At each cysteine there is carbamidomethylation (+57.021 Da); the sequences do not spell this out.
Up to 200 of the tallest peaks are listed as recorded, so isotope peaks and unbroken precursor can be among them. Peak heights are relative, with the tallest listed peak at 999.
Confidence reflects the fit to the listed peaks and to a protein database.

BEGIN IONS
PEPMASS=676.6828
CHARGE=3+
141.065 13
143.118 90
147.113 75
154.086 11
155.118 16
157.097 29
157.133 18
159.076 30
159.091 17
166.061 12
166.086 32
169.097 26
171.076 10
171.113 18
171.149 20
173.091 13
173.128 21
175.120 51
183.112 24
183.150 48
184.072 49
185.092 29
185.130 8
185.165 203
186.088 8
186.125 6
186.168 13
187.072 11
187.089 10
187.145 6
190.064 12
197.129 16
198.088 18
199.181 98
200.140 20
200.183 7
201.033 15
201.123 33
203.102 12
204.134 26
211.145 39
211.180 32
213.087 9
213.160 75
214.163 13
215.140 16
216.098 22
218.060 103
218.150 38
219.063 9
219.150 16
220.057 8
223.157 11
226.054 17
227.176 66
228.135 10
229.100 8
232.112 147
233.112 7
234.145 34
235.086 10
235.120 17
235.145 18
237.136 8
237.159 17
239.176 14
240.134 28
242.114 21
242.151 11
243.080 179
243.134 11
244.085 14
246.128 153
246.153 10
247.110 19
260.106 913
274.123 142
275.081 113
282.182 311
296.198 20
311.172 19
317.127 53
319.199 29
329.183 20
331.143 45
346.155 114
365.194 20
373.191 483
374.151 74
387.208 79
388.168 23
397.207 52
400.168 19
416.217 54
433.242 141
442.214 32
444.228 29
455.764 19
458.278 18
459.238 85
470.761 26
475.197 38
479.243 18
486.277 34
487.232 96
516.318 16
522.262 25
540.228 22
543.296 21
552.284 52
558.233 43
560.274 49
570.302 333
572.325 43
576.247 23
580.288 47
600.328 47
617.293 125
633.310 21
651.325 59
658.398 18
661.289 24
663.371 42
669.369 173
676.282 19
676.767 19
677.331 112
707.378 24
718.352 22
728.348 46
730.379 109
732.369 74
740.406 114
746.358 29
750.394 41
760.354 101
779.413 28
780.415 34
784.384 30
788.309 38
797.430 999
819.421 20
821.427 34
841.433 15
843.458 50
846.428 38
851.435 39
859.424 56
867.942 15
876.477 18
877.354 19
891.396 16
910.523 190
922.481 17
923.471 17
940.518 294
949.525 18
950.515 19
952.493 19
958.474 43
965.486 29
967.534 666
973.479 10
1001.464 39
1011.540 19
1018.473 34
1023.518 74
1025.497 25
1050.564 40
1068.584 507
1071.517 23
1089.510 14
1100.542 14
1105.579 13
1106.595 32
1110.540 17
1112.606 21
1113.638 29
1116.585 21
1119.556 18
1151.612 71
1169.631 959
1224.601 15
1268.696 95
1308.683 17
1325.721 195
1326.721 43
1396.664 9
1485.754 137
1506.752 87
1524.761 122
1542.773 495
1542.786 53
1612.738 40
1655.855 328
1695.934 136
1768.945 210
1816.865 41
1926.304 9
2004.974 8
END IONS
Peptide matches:
1. VCLLGCGVTTGIGAVHNTAK - 99%
Chemical formula: C85H146N26O27S2 | Calculated monoisotopic mass: 2027.0292 Da | Error: -1.3 ppm | Matched intensity: 65% | Backbone bonds with an ion: 18 of 19 | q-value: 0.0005 | Measured neutral mass: 2027.027 Da | Residues the ladder does not order: V1-C2
Assigned peaks: 147.11: y1; 218.15: y2; 319.20: y3; 433.24: y4; 570.30: y5; 669.37: y6; 740.41: y7; 797.43: y8; 455.76: y9^2+; 967.53: y10; 1068.58: y11; 1169.63: y12; 1268.70: y13; 1325.72: y14; 663.37: y14^2+; 1485.75: y15; 1542.77: y16; 1655.86: y17; 1768.95: y18; 260.11: b2; 373.19: b3; 486.28: b4; 543.30: b5; 760.35: b7; 859.42: b8; 200.14: y2-H2O; 201.12: y2-NH3; 416.22: y4-NH3; 779.41: y8-H2O; 949.53: y10-H2O; 950.52: y10-NH3; 1050.56: y11-H2O; 1151.61: y12-H2O; 1308.68: y14-NH3; 1524.76: y16-H2O; 819.42: y17-H2O^2+; 846.43: b17-H2O^2+; 232.11: a2; 458.28: a4; 141.07: internal TG-H2O; 143.12: internal LG-CO; 157.10: internal GV; 159.08: internal TG; 171.11: internal LG; 173.09: internal TA; 185.09: internal TT-H2O; 190.06: internal GC-CO; 198.09: internal NT-H2O; 199.18: internal LL-CO; 203.10: internal TT; 216.10: internal NT; 218.06: internal GC; 227.18: internal LL; 228.14: internal GIG; 237.14: internal VH; 242.15: internal IGA; 246.13: internal CL-CO; 274.12: internal CL; 275.08: internal GCG; 317.13: internal CGV; 329.18: internal TGIG; 331.14: internal LGC; 365.19: internal GAVH; 374.15: internal GCGV; 387.21: internal CLL; 388.17: internal LGCG; 444.23: internal CLLG; 200.18: internal LL-CO M+1; 219.06: internal GC M+1; 1326.72: y14 M+1

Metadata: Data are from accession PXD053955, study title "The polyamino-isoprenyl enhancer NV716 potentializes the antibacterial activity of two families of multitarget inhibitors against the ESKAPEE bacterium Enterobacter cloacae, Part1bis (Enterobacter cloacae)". The biological source of the sample is Enterobacter cloacae. The sample: strain: ATCC 23355; material: cell lysate; extract: streptavidin enrichment of click-labelled proteins. Digestion enzyme: trypsin. Measurements were performed with Q Exactive Plus as the instrument. These are deconvoluted peaks, so an ion of higher charge, the precursor included, can appear at its 1+ m/z.